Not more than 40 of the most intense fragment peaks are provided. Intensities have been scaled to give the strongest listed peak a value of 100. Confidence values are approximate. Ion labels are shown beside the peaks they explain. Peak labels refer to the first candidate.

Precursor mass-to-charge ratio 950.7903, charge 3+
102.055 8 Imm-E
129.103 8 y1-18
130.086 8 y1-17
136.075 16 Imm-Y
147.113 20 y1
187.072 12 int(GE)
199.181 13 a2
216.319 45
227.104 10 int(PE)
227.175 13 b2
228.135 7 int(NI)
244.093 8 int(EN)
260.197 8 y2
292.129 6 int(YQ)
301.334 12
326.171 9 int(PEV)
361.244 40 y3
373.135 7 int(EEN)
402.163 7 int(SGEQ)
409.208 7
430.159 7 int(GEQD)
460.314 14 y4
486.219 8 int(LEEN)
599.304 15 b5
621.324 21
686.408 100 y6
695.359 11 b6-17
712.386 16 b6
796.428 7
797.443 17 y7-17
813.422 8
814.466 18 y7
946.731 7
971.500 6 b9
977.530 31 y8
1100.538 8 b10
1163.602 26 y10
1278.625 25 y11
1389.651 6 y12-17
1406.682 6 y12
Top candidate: ILEENITSAEASGEQDGEYQPEVTLK (confidence 99%)
Modified residues: none
Chemical formula: C121H192N30O49
Calculated monoisotopic mass: 2849.3454 Da
Precursor error: +1.3 ppm
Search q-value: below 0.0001
Protein: SRSF protein kinase 2 (Srpk2, O54781)
Residues: 299-324
Observed mass: 2849.349 Da

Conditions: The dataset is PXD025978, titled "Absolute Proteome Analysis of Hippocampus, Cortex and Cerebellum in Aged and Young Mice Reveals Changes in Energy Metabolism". Organism(s): Mus musculus. Sample conditions: strain: C57BL/10J; extract: SDS lysate, MED FASP LysC and trypsin digest. Digestion protease: trypsin. Run on Q Exactive HF, fragmented with HCD.